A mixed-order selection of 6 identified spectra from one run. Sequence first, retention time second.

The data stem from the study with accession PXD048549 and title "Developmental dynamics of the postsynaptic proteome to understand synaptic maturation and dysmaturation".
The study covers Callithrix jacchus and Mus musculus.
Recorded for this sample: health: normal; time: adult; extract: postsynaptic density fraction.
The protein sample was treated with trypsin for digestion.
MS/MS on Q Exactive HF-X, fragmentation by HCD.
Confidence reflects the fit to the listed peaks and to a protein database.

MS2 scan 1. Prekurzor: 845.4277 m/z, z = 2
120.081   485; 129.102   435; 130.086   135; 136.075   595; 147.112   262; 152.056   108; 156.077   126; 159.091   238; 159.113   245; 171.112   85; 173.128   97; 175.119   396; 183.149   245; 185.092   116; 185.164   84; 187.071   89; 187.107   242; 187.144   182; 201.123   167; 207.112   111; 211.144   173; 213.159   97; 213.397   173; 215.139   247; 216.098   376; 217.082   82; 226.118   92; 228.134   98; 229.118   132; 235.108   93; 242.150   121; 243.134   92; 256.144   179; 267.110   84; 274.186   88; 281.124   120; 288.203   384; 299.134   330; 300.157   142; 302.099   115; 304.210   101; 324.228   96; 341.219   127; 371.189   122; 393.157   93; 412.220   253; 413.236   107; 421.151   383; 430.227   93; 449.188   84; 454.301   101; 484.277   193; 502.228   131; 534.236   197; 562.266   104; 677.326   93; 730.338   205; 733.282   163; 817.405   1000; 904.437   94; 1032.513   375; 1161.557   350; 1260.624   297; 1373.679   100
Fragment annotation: [(175.119, "y1"), (216.098, "b2"), (288.203, "y2"), (299.134, "b3-H2O"), (412.220, "b4-H2O"), (430.227, "b4"), (677.326, "y5"), (1032.513, "y9"), (1161.557, "y10"), (1260.624, "y11")]
Sequence: NTTLVEGANLC[+58.0055]LDLR (99%)
Elution time: 211.9 minutes

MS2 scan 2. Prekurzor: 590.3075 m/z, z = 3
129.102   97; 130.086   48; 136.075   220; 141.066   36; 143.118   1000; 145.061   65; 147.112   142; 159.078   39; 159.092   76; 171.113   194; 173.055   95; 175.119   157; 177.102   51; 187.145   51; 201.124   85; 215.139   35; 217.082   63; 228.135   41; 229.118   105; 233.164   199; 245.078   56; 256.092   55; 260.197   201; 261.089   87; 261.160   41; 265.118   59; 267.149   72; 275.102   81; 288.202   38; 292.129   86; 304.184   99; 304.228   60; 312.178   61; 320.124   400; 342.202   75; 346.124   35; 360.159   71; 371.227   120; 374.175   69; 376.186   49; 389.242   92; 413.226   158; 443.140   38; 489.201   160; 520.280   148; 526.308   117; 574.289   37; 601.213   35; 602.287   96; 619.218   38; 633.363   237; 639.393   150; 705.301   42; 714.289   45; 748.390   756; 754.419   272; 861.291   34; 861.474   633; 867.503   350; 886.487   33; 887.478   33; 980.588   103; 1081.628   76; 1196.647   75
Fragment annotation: [(143.118, "a2"), (171.113, "b2"), (175.119, "y1"), (228.135, "b3"), (312.178, "y2"), (342.202, "internal IID"), (346.124, "internal TDE"), (413.226, "y3"), (526.308, "y4"), (639.393, "y5"), (754.419, "y6"), (867.503, "y7"), (980.588, "y8"), (1081.628, "y9")]
Sequence: GIGTDEDTIIDIITHR (99%)
Likely co-fragmented peptide: DGFIDLMELK, charge 2, m/z 590.80; its peaks: y1 147.112, b2 173.055, y2 260.197, b3 320.124, y4 520.280, y5 633.363, y6 748.390, y7 861.474
Elution time: 221.2 minutes

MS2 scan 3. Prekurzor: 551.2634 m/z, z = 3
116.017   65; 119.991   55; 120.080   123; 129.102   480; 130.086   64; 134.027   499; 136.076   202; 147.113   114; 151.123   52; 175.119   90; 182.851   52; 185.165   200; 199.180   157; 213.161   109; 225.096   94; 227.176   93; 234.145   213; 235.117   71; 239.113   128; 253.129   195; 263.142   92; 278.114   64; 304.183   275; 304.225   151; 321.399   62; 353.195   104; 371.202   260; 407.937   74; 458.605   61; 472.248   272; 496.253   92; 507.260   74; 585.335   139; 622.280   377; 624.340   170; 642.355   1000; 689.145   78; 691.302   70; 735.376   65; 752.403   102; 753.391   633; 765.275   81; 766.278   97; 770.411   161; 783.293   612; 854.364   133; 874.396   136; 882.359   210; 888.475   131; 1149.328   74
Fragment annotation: [(129.102, "y1-H2O"), (130.086, "y1-NH3"), (136.076, "immonium Y"), (147.113, "y1"), (225.096, "internal HS"), (234.145, "y2"), (239.113, "internal TH"), (278.114, "internal YN"), (353.195, "y3-H2O"), (371.202, "y3"), (472.248, "y4"), (507.260, "b4"), (585.335, "y5"), (622.280, "b5"), (624.340, "y6-H2O"), (642.355, "y6"), (752.403, "y7-H2O"), (753.391, "y7-NH3"), (765.275, "b6-H2O"), (766.278, "b6-NH3"), (770.411, "y7"), (783.293, "b6"), (854.364, "a7"), (882.359, "b7")]
Sequence: KYNTDC[+58.0055]VQGLTHSK (99%)
Elution time: 113.8 minutes

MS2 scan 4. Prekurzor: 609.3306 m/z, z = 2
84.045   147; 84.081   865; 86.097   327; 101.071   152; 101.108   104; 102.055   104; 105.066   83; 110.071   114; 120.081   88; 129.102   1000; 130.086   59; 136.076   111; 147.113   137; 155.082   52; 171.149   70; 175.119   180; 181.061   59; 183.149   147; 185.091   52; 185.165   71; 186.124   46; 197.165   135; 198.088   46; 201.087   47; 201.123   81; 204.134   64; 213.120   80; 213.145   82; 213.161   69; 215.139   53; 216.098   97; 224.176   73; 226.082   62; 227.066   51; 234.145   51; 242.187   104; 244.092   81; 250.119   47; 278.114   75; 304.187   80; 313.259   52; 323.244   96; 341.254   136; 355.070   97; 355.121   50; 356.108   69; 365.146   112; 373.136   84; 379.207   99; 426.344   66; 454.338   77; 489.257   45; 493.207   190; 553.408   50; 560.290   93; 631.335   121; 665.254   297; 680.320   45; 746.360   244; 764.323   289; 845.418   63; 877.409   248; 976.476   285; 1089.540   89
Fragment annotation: [(84.081, "immonium K-NH3"), (86.097, "immonium L/I"), (101.108, "a1"), (129.102, "y1-H2O"), (130.086, "y1-NH3"), (147.113, "y1"), (186.124, "y2-H2O"), (204.134, "y2"), (224.176, "b2-H2O"), (242.187, "b2"), (244.092, "internal DGA"), (313.259, "a3"), (323.244, "b3-H2O"), (341.254, "b3"), (365.146, "y3"), (426.344, "a4"), (454.338, "b4"), (493.207, "y5"), (553.408, "b5"), (665.254, "y7"), (764.323, "y8"), (877.409, "y9"), (976.476, "y10")]
Sequence: KLVIVGDGAC[+58.0055]GK (99%)
Elution time: 125.1 minutes

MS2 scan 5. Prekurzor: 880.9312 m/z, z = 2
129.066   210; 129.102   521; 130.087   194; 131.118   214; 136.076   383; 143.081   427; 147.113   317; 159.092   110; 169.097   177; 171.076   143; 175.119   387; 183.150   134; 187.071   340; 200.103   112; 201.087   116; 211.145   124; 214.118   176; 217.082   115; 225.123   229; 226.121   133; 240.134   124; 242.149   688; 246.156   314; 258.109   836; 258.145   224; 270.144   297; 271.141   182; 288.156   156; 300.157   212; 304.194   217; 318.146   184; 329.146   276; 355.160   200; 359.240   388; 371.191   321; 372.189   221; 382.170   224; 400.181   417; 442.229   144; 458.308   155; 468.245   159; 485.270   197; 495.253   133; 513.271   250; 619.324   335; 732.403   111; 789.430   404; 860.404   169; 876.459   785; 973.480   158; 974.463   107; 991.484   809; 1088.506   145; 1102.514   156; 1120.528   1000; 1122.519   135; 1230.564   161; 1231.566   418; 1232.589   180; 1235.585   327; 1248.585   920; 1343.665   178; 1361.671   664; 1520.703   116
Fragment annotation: [(129.066, "internal AG"), (143.081, "b2"), (175.119, "y1"), (187.071, "internal GE"), (200.103, "internal AAG"), (214.118, "b3"), (240.134, "internal SGL-H2O"), (242.149, "internal LQ"), (246.156, "y2"), (258.109, "internal QE"), (258.145, "internal SGL"), (271.141, "b4"), (300.157, "internal GEL"), (329.146, "internal AAGE"), (359.240, "y3"), (371.191, "internal ELQ"), (372.189, "a5"), (382.170, "b5-H2O"), (400.181, "b5"), (458.308, "y4"), (485.270, "a6"), (495.253, "b6-H2O"), (513.271, "b6"), (619.324, "y5"), (732.403, "y6"), (789.430, "y7"), (876.459, "y8"), (973.480, "y9-H2O"), (974.463, "y9-NH3"), (991.484, "y9"), (1102.514, "y10-H2O"), (1120.528, "y10"), (1231.566, "y11-NH3"), (1248.585, "y11"), (1343.665, "y12-H2O"), (1361.671, "y12")]
Sequence: AAAGELQEDSGLC[+58.0055]VLAR (99%)
Elution time: 201.3 minutes

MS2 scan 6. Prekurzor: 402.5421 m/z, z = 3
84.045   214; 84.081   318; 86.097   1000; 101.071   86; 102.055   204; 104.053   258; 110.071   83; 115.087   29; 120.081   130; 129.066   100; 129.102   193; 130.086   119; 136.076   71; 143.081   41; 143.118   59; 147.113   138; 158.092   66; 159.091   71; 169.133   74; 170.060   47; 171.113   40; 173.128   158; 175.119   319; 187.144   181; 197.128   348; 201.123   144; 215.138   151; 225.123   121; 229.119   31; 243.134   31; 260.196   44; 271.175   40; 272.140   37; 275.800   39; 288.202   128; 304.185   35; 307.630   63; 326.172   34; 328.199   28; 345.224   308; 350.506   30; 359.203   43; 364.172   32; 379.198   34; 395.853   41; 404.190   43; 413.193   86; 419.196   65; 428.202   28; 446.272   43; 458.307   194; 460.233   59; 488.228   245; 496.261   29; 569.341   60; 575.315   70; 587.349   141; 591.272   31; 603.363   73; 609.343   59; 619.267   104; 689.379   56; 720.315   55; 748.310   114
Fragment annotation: [(84.045, "immonium E-H2O"), (86.097, "immonium L/I"), (102.055, "immonium E"), (104.053, "immonium M"), (143.118, "internal LG-CO"), (158.092, "y1-NH3"), (171.113, "internal LG"), (175.119, "y1"), (215.138, "internal EL-CO"), (225.123, "internal EL-H2O"), (243.134, "internal EL"), (271.175, "y2-NH3"), (288.202, "y2"), (328.199, "y3-NH3"), (345.224, "y3"), (458.307, "y4"), (460.233, "a4"), (488.228, "b4"), (569.341, "y5-H2O"), (587.349, "y5"), (591.272, "a5"), (619.267, "b5"), (720.315, "a6"), (748.310, "b6")]
Sequence: MRAEMELGLR (99%)
Elution time: 162.8 minutes